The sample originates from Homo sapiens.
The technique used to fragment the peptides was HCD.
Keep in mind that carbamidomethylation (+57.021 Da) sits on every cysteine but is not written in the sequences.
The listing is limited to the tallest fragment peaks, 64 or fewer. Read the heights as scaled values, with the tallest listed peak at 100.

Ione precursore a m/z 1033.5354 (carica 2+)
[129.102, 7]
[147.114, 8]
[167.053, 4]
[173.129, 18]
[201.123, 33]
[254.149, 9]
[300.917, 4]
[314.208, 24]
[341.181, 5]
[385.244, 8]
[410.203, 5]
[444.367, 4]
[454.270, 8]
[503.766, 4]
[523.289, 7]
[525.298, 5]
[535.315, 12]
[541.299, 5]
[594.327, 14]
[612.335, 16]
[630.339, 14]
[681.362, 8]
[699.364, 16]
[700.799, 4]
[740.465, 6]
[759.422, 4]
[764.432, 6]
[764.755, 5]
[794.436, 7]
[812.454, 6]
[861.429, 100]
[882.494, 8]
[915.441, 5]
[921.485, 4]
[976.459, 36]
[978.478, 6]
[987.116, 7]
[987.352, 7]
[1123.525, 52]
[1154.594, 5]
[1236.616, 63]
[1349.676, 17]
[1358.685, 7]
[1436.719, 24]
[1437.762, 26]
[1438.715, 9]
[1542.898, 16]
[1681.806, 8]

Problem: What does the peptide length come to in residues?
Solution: A total of 20 residues.

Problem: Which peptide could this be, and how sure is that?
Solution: TVLASSASILFDPNDSSTLK, probability 99%

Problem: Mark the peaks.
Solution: y1-H2O 129.102 | y1 147.114 | a2 173.129 | b2 201.123 | b3 314.208 | b4 385.244 | b5-H2O 454.270 | y5 535.315 | b6-H2O 541.299 | b7-H2O 612.335 | b7 630.339 | b8-H2O 699.364 | b9-H2O 812.454 | y8 861.429 | y9 976.459 | y10 1123.525 | y11 1236.616 | y12 1349.676 | y13 1436.719 | y16 1681.806

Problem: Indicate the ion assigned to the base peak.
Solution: m/z 861.429 is due to y8, that is, the last 8 residues (PNDSSTLK), charge 1+.

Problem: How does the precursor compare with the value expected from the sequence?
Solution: The m/z calculates to 1033.5362, so the error is -0.8 ppm.

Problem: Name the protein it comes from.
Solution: UDP-glucuronosyltransferase 2B10 (UGT2B10, P36537), residues 53 to 72.

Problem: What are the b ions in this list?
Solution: b2, b3, b4 and b7.